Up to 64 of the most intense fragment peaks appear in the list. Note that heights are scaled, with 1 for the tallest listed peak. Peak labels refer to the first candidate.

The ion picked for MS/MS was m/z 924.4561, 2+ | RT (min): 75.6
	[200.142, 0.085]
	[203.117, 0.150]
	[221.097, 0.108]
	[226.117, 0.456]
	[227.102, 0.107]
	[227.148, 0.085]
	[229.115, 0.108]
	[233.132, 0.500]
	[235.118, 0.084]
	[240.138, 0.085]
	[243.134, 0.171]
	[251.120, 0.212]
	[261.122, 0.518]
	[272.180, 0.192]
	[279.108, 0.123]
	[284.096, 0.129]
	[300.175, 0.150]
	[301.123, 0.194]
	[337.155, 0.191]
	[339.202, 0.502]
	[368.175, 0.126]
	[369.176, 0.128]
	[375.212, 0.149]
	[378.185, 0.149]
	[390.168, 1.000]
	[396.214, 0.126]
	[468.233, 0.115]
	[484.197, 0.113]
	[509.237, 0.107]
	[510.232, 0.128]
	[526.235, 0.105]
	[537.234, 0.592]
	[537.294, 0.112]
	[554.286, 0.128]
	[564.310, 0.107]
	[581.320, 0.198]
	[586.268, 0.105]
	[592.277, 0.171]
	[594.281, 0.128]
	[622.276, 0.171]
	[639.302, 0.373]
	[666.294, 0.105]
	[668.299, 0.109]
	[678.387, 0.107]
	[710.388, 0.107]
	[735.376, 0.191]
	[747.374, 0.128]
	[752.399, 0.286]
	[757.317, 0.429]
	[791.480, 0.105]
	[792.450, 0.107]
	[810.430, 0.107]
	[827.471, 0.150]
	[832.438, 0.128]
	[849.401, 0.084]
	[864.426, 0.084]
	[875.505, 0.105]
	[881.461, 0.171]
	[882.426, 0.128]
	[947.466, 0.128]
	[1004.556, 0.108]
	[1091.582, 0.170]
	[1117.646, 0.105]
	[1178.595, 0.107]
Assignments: y2 221.10, y6 757.32, b5 526.24, b6 639.30, b7 752.40, b10 1091.58, b6-NH3 622.28, b7-NH3 735.38, b8-NH3 864.43
Sequence: GNEPQLLEPIPYEFMA
Confidence in the match: fairly high
Elemental formula: C85H126N18O26S
Calculated monoisotopic mass: 1846.8811 Da
Mass error: +8.9 ppm
Matched intensity: 16%
Backbone bonds with an ion: 5 of 15
Precursor neutral mass: 1846.898 Da

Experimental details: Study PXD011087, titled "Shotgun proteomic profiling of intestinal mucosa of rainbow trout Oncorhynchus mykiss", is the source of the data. Species of origin: Oncorhynchus mykiss. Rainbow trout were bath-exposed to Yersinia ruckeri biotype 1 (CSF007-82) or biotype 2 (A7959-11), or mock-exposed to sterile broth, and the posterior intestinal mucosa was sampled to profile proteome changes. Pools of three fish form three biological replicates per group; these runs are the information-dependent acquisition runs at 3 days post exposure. Recorded for this sample: material: posterior intestinal mucosa; treatment: Yersinia ruckeri biotype 2 (A7959-11) bath exposure; time: 3 days post exposure; extract: FASP tryptic digest. The digest was prepared with trypsin. For these measurements the instrument was TripleTOF 5600.